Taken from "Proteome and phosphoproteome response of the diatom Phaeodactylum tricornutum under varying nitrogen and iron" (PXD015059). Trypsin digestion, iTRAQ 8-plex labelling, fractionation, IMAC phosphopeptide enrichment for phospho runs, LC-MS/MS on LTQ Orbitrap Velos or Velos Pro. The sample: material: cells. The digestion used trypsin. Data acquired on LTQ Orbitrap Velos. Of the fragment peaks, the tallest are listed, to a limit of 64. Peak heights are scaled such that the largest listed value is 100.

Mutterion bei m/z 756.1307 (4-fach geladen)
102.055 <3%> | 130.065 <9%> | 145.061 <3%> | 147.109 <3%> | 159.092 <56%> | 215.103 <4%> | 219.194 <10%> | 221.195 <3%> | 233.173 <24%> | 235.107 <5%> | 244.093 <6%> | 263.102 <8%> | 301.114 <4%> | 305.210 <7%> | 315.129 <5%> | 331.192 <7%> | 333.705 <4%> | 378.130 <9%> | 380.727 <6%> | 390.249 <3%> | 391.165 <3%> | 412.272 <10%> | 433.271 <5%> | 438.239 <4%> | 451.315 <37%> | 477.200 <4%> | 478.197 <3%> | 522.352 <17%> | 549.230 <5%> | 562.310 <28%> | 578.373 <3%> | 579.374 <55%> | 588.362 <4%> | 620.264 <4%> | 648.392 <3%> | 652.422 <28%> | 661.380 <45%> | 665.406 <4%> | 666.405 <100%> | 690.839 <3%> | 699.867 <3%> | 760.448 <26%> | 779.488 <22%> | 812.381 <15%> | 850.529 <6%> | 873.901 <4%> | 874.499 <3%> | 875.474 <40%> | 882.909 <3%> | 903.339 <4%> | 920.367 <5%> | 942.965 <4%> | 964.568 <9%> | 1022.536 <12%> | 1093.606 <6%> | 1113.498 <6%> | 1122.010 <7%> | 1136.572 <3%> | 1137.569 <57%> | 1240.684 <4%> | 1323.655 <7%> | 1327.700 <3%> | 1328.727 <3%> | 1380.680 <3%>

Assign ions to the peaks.
451.315 = y1 +K[+304.2054]; 522.352 = y2 +A; 579.374 = y3 +G; 666.405 = y4 +S; 333.705 = y4 2+; 779.488 = y5 +L; 390.249 = y5 2+; 850.529 = y6 +A; 964.568 = y7 +N; 1093.606 = y8 +E; 1240.684 = y9 +F; 1327.700 = y10 +S; 699.867 = y11 2+ +A; 942.965 = y15 2+; 433.271 = b2 +[+304.2054]-GA; 562.310 = b3 +E; 661.380 = b4 +V; 760.448 = b5 +V; 875.474 = b6 +D; 1022.536 = b7 +F; 1137.569 = b8 +D; 1323.655 = b9 +W; 1380.680 = b10 +G; 648.392 = y4-H2O; 145.061 = internal-SG; 215.103 = internal-VD; 235.107 = internal-SF; 244.093 = internal-NE; 263.102 = internal-DF; 301.114 = internal-GNE; 315.129 = internal-NEA; 378.130 = internal-DFD; 102.055 = Imm-E; 159.092 = Imm-W; 305.210 = cleaved tag

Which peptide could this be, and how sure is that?
* [+304.2054]-GAEVVDFDWGNEASFENALSGAK[+304.2054]: 99%

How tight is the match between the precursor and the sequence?
That is an error of -1.3 ppm, since the calculated m/z is 756.1317.